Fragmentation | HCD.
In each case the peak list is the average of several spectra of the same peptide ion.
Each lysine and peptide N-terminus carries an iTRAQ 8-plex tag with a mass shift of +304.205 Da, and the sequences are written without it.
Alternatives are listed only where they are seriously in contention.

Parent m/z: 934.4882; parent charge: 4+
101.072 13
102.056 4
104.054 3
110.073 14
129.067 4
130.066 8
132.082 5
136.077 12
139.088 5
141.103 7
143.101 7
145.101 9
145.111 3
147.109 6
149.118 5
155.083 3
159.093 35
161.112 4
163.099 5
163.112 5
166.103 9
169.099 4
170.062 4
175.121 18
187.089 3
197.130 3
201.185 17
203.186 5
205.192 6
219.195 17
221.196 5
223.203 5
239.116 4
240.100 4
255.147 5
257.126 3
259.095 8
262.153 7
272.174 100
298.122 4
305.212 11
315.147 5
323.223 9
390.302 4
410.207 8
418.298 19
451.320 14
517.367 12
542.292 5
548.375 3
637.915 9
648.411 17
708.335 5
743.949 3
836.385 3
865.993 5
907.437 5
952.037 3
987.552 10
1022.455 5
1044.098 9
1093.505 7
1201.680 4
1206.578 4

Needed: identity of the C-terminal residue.
The residue is arginine (R).

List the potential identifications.
IVMPPKPDEN(+0.98)TAALWQQLADAQSSFDPR (very high, 99%)

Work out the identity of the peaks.
immonium Q: 101.072
immonium E: 102.056
immonium M: 104.054
immonium W: 159.093
y1: 175.121
y2-NH3: 255.147
int(QQ): 257.126
y2: 272.174
intact tag: 305.212
int(WQ): 315.147
a1: 390.302
b1: 418.298
b2: 517.367
b6(2+): 637.915
b3: 648.411
y6: 708.335
b8(2+): 743.949
y7: 836.385
b10(2+): 865.993
y8: 907.437
b12(2+): 952.037
b13(2+): 987.552
y9: 1022.455
b14(2+): 1044.098
y10: 1093.505
y11: 1206.578